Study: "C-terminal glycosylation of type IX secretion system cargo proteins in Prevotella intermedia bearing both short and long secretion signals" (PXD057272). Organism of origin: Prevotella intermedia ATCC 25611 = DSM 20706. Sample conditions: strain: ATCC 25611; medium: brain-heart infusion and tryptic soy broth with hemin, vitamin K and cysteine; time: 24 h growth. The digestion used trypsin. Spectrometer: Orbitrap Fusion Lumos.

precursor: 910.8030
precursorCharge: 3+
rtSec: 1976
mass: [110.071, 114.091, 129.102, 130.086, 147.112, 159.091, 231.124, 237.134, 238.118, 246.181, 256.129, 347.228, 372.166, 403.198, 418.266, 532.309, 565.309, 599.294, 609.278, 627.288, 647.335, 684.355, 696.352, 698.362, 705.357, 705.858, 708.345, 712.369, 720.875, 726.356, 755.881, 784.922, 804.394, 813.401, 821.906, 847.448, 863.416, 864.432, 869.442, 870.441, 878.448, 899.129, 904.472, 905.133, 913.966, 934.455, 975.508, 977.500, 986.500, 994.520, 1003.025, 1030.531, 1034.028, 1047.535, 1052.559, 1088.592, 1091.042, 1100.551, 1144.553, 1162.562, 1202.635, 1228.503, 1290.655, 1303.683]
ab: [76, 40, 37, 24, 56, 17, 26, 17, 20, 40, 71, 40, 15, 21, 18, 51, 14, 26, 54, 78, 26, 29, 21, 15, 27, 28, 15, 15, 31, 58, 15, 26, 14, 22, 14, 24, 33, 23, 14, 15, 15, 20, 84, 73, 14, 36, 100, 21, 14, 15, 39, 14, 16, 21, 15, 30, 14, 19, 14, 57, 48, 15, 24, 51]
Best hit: (+42.01)-VNFSHVHAIDKHTNLAGSIDNATVK
Confidence: highly likely
Competing matches: -
Mods: acetylation on the N-terminus
Precursor mass error: -0.5 ppm
Share of listed intensity explained: 86%
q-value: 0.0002
Measured neutral mass: 2729.387 Da
Peaks accounted for:
147.112: y1 +K
246.181: y2 +V
347.228: y3 +T
418.266: y4 +A
532.309: y5 +N
647.335: y6 +D
847.448: y8 +SI
904.472: y9 +G
975.508: y10 +A
1088.592: y11 +L
1202.635: y12 +N
1303.683: y13 +T
720.875: y14(2+) +H
784.922: y15(2+) +K
1003.025: y19(2+)
1052.559: y20(2+) +V
256.129: b2 +(+42.01)-VN
403.198: b3 +F
627.288: b5 +SH
726.356: b6 +V
863.416: b7 +H
934.455: b8 +A
1047.535: b9 +I
1162.562: b10 +D
1290.655: b11 +K
821.906: b14(2+) +HTN
878.448: b15(2+) +L
913.966: b16(2+) +A
129.102: y1-H2O
130.086: y1-NH3
994.520: y19-NH3(2+)
238.118: b2-H2O
609.278: b5-H2O
708.345: b6-H2O
1144.553: b10-H2O
705.357: b12-H2O(2+)
755.881: b13-H2O(2+)
813.401: b14-NH3(2+)
869.442: b15-H2O(2+)
1034.028: b19-NH3(2+)
1091.042: b20-H2O(2+)
114.091: a1
599.294: a5
698.362: a6
905.133: p-NH3(3+)
237.134: internal-HV
372.166: internal-FSH
110.071: Imm-H
705.858: b12-H2O(2+) isotope